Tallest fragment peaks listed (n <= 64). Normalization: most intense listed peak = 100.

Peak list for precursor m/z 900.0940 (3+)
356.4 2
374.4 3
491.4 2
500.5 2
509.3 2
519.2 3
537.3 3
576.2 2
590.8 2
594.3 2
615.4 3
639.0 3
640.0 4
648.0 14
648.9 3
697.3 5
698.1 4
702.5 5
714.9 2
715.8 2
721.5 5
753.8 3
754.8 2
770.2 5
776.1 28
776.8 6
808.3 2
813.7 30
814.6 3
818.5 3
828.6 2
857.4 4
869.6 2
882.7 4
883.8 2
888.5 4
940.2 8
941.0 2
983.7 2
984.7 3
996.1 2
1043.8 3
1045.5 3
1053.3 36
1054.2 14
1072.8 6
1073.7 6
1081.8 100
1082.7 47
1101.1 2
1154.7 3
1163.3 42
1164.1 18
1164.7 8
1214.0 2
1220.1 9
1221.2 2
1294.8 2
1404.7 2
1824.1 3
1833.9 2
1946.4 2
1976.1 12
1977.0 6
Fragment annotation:
m/z 500.5: y4
m/z 615.4: y5
m/z 648.0: y11 2+
m/z 753.8: y13 2+
m/z 818.5: y14 2+
m/z 940.2: y16 2+
m/z 1053.3: y18 2+
m/z 702.5: y18 3+
m/z 1081.8: y19 2+
m/z 721.5: y19 3+
m/z 1163.3: y20 2+
m/z 776.1: y20 3+
m/z 813.7: y21 3+
m/z 857.4: y22 3+
m/z 374.4: b3
m/z 537.3: b4
m/z 594.3: b5
m/z 1404.7: b12
m/z 828.6: b14 2+
m/z 1214.0: b21 2+
m/z 639.0: y11-H2O 2+
m/z 519.2: b4-H2O
m/z 1045.5: b9-H2O
m/z 509.3: a4
Rank 1: EMLYGPENEELVNHTN[Deamidated]LVDVEPR
Reliability: 80%
Measured neutral mass: 2697.260 Da

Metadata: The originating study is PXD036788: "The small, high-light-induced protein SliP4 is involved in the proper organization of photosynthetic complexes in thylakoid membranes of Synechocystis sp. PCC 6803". Origin (species): Synechocystis sp. PCC 6803. Protease used: trypsin. The mass spectrometer was LTQ Orbitrap Velos. Fragment masses are of low resolution, good to about 0.5 m/z.